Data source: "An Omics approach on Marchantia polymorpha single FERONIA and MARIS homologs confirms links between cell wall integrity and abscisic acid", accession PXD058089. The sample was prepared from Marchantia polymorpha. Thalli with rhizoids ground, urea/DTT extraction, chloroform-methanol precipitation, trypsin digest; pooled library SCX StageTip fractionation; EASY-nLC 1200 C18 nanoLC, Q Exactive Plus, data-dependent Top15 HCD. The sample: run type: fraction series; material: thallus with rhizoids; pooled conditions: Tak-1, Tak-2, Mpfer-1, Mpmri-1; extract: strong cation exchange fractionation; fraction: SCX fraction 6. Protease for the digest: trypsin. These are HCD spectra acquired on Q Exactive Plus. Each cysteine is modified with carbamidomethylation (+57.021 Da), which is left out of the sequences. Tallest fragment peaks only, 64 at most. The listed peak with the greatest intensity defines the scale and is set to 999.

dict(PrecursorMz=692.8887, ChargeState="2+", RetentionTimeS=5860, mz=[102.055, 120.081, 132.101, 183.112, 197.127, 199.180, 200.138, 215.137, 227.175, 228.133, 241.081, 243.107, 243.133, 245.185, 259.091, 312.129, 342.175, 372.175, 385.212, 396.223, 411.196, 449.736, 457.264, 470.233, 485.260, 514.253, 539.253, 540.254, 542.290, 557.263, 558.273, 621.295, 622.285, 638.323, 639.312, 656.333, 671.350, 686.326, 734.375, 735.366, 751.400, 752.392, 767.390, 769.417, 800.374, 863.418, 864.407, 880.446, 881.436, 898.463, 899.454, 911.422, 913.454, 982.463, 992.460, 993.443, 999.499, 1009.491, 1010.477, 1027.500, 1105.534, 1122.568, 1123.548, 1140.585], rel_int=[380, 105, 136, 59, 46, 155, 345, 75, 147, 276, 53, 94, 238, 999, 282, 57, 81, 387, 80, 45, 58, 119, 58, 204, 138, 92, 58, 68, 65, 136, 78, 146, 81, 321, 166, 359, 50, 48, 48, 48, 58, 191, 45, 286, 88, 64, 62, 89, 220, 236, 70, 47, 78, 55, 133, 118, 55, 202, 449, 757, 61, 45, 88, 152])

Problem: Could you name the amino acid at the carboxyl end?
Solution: Leucine or isoleucine, symbol L/I.

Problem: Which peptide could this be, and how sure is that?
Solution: NLNQSVLEEIIL, probability 99%

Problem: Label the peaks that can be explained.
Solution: 132.101 y1, 245.185 y2, 228.133 b2, 342.175 b3, 470.233 b4, 557.263 b5, 656.333 b6, 769.417 b7, 898.463 b8, 1027.500 b9, 1140.585 b10, 227.175 y2-H2O, 539.253 b5-H2O, 638.323 b6-H2O, 639.312 b6-NH3, 751.400 b7-H2O, 752.392 b7-NH3, 880.446 b8-H2O, 881.436 b8-NH3, 1009.491 b9-H2O, 1010.477 b9-NH3, 1122.568 b10-H2O, 1123.548 b10-NH3, 200.138 a2, 999.499 a9, 215.137 int. LE-CO, 241.081 int. EE-H2O, 243.107 int. NQ, 243.133 int. LE, 259.091 int. EE, 372.175 int. LEE, 485.260 int. LEEI, 102.055 immonium E